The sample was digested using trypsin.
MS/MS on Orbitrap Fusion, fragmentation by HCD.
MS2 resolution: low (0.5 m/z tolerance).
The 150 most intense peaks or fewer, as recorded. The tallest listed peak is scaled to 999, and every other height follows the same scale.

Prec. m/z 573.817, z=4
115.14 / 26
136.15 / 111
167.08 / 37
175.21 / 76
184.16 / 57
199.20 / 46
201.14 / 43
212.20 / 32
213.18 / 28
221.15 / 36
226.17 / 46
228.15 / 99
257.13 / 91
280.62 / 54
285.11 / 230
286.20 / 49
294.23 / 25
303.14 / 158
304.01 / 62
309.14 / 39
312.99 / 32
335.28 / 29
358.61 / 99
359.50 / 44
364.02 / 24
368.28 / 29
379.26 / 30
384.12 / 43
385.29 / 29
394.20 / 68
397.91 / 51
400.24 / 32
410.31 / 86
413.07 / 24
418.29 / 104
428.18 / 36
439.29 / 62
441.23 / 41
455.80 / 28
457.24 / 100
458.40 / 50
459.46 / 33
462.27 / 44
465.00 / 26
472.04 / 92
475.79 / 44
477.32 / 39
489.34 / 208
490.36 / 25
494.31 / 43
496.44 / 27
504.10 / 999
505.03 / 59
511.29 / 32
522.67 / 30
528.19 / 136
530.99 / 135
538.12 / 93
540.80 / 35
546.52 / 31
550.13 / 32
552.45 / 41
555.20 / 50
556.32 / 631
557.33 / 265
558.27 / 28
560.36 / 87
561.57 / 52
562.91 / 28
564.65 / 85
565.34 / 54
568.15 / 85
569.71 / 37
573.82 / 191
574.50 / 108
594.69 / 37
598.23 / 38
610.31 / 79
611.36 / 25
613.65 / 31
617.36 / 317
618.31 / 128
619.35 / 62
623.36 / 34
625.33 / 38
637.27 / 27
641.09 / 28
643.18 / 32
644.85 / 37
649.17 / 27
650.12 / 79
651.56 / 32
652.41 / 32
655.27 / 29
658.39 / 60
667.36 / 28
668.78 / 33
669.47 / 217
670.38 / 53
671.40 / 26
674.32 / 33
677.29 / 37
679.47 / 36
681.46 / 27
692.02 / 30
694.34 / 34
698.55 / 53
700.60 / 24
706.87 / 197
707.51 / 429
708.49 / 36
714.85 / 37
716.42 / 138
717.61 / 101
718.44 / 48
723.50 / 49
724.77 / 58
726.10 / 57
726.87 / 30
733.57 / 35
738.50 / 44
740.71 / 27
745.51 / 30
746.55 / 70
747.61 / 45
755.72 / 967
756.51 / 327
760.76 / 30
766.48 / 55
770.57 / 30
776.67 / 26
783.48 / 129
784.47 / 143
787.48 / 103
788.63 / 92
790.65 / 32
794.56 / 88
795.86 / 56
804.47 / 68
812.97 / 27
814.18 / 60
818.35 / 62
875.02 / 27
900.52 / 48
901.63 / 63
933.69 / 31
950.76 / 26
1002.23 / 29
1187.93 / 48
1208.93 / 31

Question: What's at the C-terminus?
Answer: Residue: arginine (R).

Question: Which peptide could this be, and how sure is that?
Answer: HFTAVINPPQSSILAVGAGEKR
Confidence: very strong

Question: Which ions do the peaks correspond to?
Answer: 504.10 = y15 3+, 755.72 = y15 2+, 556.32 = b5, 617.36 = y6, 557.33 = b5 isotope, 285.11 = b2, 669.47 = b6, 489.34 = y4, 706.87 = y14 2+ or b21 3+, 303.14 = y2, 716.42 = y7, 783.48 = b7, 618.31 = y6 isotope, 787.48 = y8, 457.24 = b4, 257.13 = a2, 560.36 = y5, 175.21 = y1, 670.38 = b6 isotope, 900.52 = y9, 490.36 = y4 isotope

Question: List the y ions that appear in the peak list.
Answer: y1, y2, y4, y5, y6, y7, y8, y9 and y15.

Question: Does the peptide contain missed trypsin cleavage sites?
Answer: Missed cleavage count: 1; located after K21.

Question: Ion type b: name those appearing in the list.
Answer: b2, b4, b5, b6 and b7.